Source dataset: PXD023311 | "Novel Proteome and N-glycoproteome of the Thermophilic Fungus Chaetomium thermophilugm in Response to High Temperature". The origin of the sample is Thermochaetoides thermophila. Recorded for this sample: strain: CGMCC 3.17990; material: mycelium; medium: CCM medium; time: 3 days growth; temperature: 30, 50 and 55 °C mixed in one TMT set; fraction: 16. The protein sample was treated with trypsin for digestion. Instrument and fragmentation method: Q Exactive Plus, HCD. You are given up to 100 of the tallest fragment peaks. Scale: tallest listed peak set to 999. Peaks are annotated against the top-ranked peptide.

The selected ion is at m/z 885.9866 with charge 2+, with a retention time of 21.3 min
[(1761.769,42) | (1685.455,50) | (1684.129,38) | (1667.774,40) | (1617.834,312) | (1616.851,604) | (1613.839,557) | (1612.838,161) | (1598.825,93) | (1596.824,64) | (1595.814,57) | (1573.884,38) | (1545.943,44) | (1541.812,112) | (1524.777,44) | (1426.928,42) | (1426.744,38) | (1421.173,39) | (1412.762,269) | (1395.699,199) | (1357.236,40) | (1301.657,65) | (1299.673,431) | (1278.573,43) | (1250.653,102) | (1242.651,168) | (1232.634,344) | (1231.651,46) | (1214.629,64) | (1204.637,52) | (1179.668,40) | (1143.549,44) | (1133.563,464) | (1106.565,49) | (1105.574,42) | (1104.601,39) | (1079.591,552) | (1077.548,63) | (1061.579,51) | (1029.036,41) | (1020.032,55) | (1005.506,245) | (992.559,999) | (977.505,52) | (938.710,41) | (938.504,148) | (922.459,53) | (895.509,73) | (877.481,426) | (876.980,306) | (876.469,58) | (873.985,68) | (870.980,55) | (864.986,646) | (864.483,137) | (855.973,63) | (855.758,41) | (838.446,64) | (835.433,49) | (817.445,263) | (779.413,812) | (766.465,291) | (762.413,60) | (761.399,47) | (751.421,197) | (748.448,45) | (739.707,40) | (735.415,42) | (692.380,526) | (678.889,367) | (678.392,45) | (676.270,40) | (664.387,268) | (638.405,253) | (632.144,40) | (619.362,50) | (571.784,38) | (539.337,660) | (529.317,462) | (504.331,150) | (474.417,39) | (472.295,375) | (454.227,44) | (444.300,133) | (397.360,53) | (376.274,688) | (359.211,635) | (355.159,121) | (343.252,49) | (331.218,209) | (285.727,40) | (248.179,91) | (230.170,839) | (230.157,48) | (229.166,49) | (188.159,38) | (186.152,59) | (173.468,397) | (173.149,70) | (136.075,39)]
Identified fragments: y1 +K(+229.16) 376.274; y2 +Y 539.337; y3 +V 638.405; y4 +Q 766.465; y5 +E 895.509; y6 +P 992.559; y7 +S 1079.591; y8 +Y 1242.651; y9 +G 1299.673; y10 +L 1412.762; b1 +(+229.16)-E 359.211; b2 +L 472.295; b3 +G 529.317; b4 +Y 692.380; b5 +S 779.413; b6 +P 876.469; b7 +E 1005.506; b8 +Q 1133.563; b9 +V 1232.634; b10 +Y 1395.699; y7-H2O 1061.579; b5-H2O 761.399; b9-H2O 1214.629; a1 331.218; a2 444.300; a4 664.387; a5 751.421; a8 1105.574; a9 1204.637; precursor-H2O^2 876.980; internal PEQ 355.159; internal PEQV 454.227; Imm-Y 136.075; cleaved tag 230.170; precursor-H2O^2 13C 877.481
Candidate sequences:
* (+229.16)-ELGYSPEQVYK(+229.16) - 99%
Modified residues: a TMT 6/10/11-plex tag on the N-terminus and a TMT 6/10/11-plex tag on K11
Molecular formula: C76[13C]8H129N15[15N]2O24
Explained intensity: 63%
Bond coverage: 10 of 10
From protein: NADH-cytochrome b5 reductase (CTHT_0060350, G0SF05)
Position in protein: 338-348
Taxon: Chaetomium thermophilum
Measured neutral mass: 1769.959 Da
Order not fixed by the main ion series: none